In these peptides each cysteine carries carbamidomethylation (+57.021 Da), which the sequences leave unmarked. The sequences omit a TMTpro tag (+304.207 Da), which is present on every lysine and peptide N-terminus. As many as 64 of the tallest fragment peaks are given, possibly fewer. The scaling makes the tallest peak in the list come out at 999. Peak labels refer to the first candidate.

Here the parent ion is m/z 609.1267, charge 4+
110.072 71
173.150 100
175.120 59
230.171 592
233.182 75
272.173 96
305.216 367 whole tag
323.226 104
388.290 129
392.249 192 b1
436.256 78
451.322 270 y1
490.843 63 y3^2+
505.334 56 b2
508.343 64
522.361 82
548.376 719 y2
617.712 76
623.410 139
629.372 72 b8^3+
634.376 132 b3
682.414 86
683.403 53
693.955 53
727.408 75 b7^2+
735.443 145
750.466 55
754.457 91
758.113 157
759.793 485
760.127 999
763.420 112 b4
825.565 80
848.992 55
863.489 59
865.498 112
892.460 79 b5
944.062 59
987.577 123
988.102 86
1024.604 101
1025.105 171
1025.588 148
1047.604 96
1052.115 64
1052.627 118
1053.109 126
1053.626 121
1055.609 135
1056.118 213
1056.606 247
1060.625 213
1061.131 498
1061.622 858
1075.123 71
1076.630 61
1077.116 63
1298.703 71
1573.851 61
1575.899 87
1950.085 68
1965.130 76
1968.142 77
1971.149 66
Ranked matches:
#1 SIEEEKEKPK (99%)
Precursor error: +5.9 ppm
Intensity explained: 21%
Cleavages seen: 8 of 9
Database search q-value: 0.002
Neutral mass: 2432.478 Da

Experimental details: Sampled organism(s): Mus musculus. Peptides were generated by digestion with trypsin. Data were collected on Orbitrap Fusion Lumos.